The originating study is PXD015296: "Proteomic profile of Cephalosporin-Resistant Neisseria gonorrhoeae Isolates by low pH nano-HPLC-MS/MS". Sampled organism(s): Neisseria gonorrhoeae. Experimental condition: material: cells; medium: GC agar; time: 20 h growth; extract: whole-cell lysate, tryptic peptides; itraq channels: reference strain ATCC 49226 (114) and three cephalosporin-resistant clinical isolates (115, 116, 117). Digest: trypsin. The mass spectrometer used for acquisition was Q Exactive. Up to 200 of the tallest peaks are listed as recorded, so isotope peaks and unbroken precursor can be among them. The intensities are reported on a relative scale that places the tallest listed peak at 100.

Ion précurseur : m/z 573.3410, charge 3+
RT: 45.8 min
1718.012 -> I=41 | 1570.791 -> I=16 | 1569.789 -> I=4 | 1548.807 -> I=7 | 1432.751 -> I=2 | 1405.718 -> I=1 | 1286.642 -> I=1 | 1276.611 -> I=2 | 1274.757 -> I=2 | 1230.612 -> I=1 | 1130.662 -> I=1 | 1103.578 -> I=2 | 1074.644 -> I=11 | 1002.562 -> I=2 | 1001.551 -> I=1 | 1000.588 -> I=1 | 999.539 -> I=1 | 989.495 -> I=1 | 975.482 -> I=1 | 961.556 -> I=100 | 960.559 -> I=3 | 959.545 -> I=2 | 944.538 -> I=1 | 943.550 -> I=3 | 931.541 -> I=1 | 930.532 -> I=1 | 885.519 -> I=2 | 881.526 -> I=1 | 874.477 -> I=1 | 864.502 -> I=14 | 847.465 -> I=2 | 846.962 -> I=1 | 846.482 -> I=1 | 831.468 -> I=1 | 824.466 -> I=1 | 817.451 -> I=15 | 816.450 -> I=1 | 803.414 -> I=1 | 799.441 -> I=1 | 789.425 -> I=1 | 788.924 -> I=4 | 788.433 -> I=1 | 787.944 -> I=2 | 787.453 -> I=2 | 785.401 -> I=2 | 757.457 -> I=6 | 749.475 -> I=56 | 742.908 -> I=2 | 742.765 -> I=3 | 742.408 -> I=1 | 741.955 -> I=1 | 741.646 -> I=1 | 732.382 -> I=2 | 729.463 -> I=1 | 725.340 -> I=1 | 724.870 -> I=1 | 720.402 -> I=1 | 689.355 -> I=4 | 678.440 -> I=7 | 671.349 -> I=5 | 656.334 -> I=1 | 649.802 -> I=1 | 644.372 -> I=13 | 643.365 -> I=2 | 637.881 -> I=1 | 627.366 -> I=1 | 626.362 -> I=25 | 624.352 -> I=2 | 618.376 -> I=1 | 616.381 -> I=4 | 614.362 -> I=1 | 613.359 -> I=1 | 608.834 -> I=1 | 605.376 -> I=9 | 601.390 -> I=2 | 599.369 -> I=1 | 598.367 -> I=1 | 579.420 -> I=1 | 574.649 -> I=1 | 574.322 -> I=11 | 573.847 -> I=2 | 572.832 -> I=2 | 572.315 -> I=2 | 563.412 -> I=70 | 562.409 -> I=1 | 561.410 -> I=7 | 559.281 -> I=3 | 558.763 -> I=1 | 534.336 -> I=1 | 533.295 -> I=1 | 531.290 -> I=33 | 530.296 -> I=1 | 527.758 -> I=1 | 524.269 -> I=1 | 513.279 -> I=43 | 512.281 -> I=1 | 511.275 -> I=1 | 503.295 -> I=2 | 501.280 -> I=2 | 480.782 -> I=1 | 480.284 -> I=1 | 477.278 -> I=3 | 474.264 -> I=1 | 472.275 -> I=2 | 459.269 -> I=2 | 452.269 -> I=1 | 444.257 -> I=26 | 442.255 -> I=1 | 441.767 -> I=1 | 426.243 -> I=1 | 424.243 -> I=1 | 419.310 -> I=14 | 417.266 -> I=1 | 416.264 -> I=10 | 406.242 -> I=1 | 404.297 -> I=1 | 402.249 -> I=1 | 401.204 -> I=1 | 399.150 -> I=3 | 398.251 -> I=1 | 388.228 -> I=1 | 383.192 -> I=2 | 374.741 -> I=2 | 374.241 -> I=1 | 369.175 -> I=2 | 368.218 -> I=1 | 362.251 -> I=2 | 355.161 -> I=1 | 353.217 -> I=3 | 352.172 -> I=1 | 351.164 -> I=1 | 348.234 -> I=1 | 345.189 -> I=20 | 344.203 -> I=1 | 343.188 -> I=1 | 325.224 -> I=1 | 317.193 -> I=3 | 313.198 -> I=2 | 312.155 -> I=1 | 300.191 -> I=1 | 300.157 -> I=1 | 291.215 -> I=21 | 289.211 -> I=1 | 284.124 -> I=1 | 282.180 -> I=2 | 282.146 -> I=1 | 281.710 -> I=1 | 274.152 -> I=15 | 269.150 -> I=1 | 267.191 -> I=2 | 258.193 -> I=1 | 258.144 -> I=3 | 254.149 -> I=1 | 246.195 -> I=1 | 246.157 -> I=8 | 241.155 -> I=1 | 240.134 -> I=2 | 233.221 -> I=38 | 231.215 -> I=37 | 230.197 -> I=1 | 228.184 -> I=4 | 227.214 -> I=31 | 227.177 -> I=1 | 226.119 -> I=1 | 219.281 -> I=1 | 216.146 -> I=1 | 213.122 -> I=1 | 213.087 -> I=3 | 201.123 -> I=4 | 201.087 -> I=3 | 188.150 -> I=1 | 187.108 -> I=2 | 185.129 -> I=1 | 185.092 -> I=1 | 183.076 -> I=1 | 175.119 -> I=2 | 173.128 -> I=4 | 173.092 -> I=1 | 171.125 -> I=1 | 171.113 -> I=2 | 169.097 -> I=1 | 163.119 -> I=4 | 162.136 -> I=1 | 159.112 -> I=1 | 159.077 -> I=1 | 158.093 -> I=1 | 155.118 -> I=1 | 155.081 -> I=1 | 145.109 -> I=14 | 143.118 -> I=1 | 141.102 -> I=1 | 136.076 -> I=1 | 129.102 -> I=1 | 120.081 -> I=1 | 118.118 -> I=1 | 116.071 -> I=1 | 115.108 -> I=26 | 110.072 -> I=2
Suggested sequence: [iTRAQ4plex]-EAVSLLPDADK[iTRAQ4plex]K[iTRAQ4plex] (confidence 99%)
Monoisotopic mass: 1716.9987 Da
Mass error: +1.4 ppm
Share of listed intensity explained: 64%
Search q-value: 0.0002
Observed mass: 1717.001 Da
Residues the ladder does not order: none
Peak annotations: 291.215 is y(1); 563.412 is y(2); 678.440 is y(3); 749.475 is y(4); 864.502 is y(5); 961.556 is y(6); 1074.644 is y(7); 1274.757 is y(9); 637.881 is y(9)^2; 274.152 is b(1); 345.189 is b(2); 444.257 is b(3); 531.290 is b(4); 644.372 is b(5); 757.457 is b(6); 424.243 is y(5)-NH3^2; 943.550 is y(6)-H2O; 472.275 is y(6)-H2O^2; 426.243 is b(3)-H2O; 513.279 is b(4)-H2O; 626.362 is b(5)-H2O; 246.157 is a(1); 317.193 is a(2); 416.264 is a(3); 503.295 is a(4); 616.381 is a(5); 729.463 is a(6); 1718.012 is prec; 143.118 is int AV-CO; 159.112 is int VS-CO; 169.097 is int VS-H2O; 171.113 is int AV; 173.128 is int SL-CO; 185.092 is int PD-CO; 187.108 is int VS; 201.123 is int SL; 213.087 is int PD; 227.177 is int LL; 240.134 is int AVS-H2O; 258.144 is int AVS; 282.180 is int VSL-H2O; 284.124 is int PDA; 300.191 is int VSL; 388.228 is int DK[iTRAQ4plex]; 399.150 is int PDAD; 459.269 is int ADK[iTRAQ4plex]; 671.349 is int PDADK[iTRAQ4plex]; 145.109 is tag ion; 115.108 is reporter; 417.266 is a(3) M+1; 627.366 is b(5)-H2O M+1